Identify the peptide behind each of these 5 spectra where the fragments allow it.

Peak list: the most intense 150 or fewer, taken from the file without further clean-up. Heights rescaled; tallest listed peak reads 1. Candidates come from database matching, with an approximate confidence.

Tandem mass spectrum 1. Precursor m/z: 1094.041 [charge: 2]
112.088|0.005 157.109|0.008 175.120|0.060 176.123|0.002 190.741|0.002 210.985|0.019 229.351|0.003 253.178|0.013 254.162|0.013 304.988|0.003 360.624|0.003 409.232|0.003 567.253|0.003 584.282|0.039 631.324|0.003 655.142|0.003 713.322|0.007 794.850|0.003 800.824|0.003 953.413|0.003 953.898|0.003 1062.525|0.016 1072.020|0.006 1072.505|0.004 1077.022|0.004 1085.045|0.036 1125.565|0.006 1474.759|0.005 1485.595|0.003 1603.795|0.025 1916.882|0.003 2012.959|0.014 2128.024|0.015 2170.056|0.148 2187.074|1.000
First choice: RPNTDELGLEQVGIE(+14.02)MTDR [0.20]; else RPNTDELGLEQVGIEMTD(+14.02)R [0.10]
The doubt is over which residue is modified.
Precursor neutral mass: 2186.067 Da
Peak annotations, taking the likeliest candidate: [(112.088, "imm(R-NH3)"), (157.109, "y1-H2O"), (175.120, "y1"), (176.123, "y1 isotope"), (254.162, "b2"), (567.253, "b5-NH3"), (584.282, "b5"), (713.322, "b6"), (1062.525, "y9"), (1085.045, "p-H2O 2+"), (1125.565, "b10"), (1474.759, "y13"), (1603.795, "y14"), (1916.882, "y17-NH3"), (2012.959, "b18"), (2187.074, "p")]

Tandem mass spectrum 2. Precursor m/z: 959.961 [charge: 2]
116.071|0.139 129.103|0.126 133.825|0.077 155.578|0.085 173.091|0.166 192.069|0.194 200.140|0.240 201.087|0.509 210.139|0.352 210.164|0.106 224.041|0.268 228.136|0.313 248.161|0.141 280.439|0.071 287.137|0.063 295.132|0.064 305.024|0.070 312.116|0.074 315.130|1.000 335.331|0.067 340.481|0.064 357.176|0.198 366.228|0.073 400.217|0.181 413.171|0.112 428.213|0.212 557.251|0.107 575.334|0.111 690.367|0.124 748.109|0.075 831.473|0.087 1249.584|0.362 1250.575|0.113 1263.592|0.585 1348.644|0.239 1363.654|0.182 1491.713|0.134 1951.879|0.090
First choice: AENLE(+14.02)VSDEEVDAE(+14.02)LTK [0.55]; else AENLEVSDEE(+14.02)VDAE(+14.02)LTK [0.10]; else AENLEVSDE(+14.02)EVDAE(+14.02)LTK [0.10]; else AENLEVSD(+14.02)EEVDAE(+14.02)LTK [0.05]
The doubt is over which residue is modified.
Precursor neutral mass: 1917.907 Da
Peak annotations, taking the likeliest candidate: [(129.103, "y1-H2O"), (173.091, "a2"), (200.140, "internal-NL-CO"), (201.087, "b2"), (228.136, "internal-NL"), (248.161, "y2"), (287.137, "a3"), (315.130, "b3"), (357.176, "internal-ENL"), (400.217, "a4"), (428.213, "b4"), (575.334, "y5"), (690.367, "y6"), (1249.584, "y11"), (1348.644, "y12"), (1491.713, "y13")]

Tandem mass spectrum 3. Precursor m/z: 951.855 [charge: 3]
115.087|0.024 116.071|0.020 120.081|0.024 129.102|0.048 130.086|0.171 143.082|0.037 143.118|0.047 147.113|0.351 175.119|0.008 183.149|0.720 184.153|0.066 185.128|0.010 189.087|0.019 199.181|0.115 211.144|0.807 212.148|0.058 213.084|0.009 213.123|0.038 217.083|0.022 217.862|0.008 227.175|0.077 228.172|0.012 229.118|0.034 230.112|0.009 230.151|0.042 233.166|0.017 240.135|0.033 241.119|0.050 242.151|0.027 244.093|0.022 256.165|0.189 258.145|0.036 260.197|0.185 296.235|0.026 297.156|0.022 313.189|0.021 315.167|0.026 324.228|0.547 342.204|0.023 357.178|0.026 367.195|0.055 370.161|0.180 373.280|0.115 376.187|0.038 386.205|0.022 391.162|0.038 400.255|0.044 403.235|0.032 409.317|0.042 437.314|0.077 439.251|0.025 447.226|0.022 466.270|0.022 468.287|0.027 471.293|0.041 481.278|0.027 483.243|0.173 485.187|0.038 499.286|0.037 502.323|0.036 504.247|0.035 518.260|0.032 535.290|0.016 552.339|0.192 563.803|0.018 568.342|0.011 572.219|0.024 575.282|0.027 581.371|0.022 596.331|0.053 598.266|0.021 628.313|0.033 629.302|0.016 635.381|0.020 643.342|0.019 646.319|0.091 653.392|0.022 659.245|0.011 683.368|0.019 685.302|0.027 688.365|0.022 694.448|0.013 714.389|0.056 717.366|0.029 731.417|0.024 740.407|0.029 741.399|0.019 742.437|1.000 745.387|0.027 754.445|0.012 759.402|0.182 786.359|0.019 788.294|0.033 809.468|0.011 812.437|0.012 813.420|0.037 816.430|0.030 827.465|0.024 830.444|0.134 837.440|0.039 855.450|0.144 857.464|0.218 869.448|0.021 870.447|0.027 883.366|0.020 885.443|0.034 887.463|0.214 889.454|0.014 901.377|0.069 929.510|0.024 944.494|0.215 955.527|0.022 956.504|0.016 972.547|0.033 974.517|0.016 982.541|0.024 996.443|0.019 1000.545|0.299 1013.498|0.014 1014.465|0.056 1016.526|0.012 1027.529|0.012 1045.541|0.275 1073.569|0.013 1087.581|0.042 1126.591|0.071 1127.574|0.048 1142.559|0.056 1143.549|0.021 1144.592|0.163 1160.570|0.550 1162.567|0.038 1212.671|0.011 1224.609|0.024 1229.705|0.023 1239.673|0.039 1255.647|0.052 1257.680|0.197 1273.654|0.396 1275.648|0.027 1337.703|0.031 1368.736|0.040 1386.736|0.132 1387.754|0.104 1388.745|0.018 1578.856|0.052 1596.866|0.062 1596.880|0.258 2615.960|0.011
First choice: AALFDQLAGISGIPILLDTSDPE(+14.02)EIIK [0.85]
Intensity explained: 81% | Bond coverage: 23 of 26 | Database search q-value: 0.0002 | Precursor neutral mass: 2852.543 Da
Peak annotations: [(115.087, "a2"), (120.081, "imm(F)"), (129.102, "y1-H2O"), (130.086, "y1-NH3"), (143.082, "b2"), (147.113, "y1"), (183.149, "internal-IP-CO"), (184.153, "internal-IP-CO isotope"), (185.128, "internal-AL"), (189.087, "internal-TS"), (199.181, "internal-IL-CO"), (211.144, "internal-IP"), (212.148, "internal-IP isotope"), (213.123, "internal-PE(+14.02)-CO"), (217.083, "internal-DT"), (227.175, "internal-IL"), (228.172, "a3"), (229.118, "internal-LD"), (240.135, "internal-GIS-H2O"), (241.119, "internal-PE(+14.02)"), (242.151, "internal-QL"), (244.093, "internal-DQ"), (256.165, "b3"), (258.145, "internal-GIS"), (260.197, "y2"), (313.189, "internal-QLA"), (315.167, "internal-GISG"), (324.228, "internal-IPI"), (342.204, "internal-LLD"), (357.178, "internal-DQL"), (370.161, "internal-PE(+14.02)E"), (373.280, "y3"), (376.187, "internal-LFD"), (391.162, "internal-FDQ"), (403.235, "b4"), (437.314, "internal-IPIL"), (447.226, "internal-ALFD"), (483.243, "internal-PE(+14.02)EI"), (485.187, "internal-DPE(+14.02)E"), (502.323, "y4"), (504.247, "internal-LFDQ"), (518.260, "b5"), (552.339, "internal-PILLD"), (596.331, "internal-PE(+14.02)EII"), (628.313, "b6-H2O"), (646.319, "b6"), (741.399, "b7-H2O"), (742.437, "y6"), (759.402, "b7"), (812.437, "b8-H2O"), (813.420, "b8-NH3"), (830.444, "b8"), (857.464, "y7"), (869.448, "b9-H2O"), (887.463, "b9"), (944.494, "y8"), (972.547, "a10"), (982.541, "b10-H2O"), (1000.545, "b10"), (1027.529, "y9-H2O"), (1045.541, "y9"), (1087.581, "b11"), (1126.591, "b12-H2O"), (1127.574, "b12-NH3"), (1142.559, "y10-H2O"), (1143.549, "y10-NH3"), (1144.592, "b12"), (1160.570, "y10"), (1239.673, "b13-H2O"), (1255.647, "y11-H2O"), (1257.680, "b13"), (1273.654, "y11"), (1337.703, "b14-NH3"), (1368.736, "y12-H2O"), (1386.736, "y12"), (1578.856, "y14-H2O"), (1596.866, "y14")]

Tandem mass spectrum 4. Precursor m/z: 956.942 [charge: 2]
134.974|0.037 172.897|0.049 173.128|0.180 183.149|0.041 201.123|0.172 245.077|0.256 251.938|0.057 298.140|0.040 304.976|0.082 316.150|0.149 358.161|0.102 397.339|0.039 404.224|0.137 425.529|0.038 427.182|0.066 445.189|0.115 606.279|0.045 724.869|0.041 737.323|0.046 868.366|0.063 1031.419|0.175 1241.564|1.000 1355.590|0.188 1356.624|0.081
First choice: SLDELNPIYMMSDSGAR(+14.02) [0.80]; else SLDELNPIYMMSD(+14.02)SGAR [0.05]
The doubt is over which residue is modified.
Precursor neutral mass: 1911.869 Da
Peak annotations, taking the likeliest candidate: [(173.128, "a2"), (201.123, "b2"), (245.077, "internal-DE"), (298.140, "b3-H2O"), (316.150, "b3"), (358.161, "internal-LDE"), (404.224, "y4"), (427.182, "b4-H2O"), (445.189, "b4"), (606.279, "y6"), (737.323, "y7"), (868.366, "y8"), (1031.419, "y9"), (1241.564, "y11"), (1355.590, "y12")]

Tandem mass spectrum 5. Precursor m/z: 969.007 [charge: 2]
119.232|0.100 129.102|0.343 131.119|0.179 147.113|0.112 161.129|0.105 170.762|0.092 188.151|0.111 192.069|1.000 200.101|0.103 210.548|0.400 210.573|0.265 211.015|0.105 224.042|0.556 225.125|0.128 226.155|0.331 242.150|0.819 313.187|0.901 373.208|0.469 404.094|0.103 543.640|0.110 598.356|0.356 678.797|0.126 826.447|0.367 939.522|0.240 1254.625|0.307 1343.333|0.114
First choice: no reliable match
Precursor neutral mass: 1935.999 Da

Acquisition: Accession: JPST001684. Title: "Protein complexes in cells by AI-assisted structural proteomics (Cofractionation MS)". The sample is from Bacillus subtilis subsp. subtilis str. 168. enzyme=trypsin. Acquisition was done on Q Exactive.